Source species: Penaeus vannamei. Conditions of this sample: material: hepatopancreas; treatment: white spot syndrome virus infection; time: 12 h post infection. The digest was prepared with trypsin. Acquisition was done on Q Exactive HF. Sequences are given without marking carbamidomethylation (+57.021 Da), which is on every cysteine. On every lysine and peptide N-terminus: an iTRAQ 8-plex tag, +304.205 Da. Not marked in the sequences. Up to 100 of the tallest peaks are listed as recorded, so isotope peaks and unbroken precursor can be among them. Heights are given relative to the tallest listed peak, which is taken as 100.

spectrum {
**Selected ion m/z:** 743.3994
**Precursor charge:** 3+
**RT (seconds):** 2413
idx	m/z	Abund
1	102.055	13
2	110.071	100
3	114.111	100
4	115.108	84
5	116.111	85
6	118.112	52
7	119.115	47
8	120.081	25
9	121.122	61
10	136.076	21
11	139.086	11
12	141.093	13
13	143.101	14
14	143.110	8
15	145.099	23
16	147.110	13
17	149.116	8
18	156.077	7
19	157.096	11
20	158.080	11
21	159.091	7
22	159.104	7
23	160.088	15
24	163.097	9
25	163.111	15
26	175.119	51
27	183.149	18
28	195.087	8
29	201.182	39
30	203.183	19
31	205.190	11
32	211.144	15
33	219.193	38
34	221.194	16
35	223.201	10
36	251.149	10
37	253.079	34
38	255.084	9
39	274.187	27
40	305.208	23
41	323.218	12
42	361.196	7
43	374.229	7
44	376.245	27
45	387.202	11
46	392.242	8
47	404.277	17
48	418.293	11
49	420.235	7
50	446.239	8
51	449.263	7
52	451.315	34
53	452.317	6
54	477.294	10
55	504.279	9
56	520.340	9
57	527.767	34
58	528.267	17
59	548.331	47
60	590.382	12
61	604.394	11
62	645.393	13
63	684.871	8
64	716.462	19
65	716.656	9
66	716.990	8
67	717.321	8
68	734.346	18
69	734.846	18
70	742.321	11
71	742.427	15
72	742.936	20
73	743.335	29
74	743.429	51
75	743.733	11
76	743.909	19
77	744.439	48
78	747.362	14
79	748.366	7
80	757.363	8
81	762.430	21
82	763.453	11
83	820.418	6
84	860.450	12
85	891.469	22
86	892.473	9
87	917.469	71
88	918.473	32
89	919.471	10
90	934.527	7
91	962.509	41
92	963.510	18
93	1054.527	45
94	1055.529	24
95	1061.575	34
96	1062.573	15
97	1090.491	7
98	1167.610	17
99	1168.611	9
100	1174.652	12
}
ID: ATLGDEAVIHGINETEVR (confidence 99%)
Elemental formula: C88[13C]7H158N27[15N]O33; Calculated monoisotopic mass: 2227.1751 Da; Precursor mass error: +0.6 ppm; From protein: long-chain-fatty-acid--CoA ligase (C7M84_021341, A0A3R7PWQ1); Species: Penaeus vannamei
Fragment matches: 175.12 is y1 | 274.19 is y2 | 504.28 is y4 | 747.36 is y6 | 860.45 is y7 | 917.47 is y8 | 1054.53 is y9 | 527.77 is y9++ | 1167.61 is y10 | 376.25 is b1 | 477.29 is b2 | 590.38 is b3 | 762.43 is b5 | 891.47 is b6 | 962.51 is b7 | 1061.58 is b8 | 1174.65 is b9 | 684.87 is b11++ | 195.09 is internal HG | 251.15 is internal IH | 102.06 is immonium E | 110.07 is immonium H | 114.11 is reporter ion | 115.11 is reporter ion | 116.11 is reporter ion | 118.11 is reporter ion | 119.12 is reporter ion | 121.12 is reporter ion | 528.27 is y9++ iso1 | 748.37 is y6 iso1 | 892.47 is b6 iso1 | 918.47 is y8 iso1 | 919.47 is y8 iso2 | 963.51 is b7 iso1 | 1055.53 is y9 iso1 | 1062.57 is b8 iso1 | 1168.61 is y10 iso1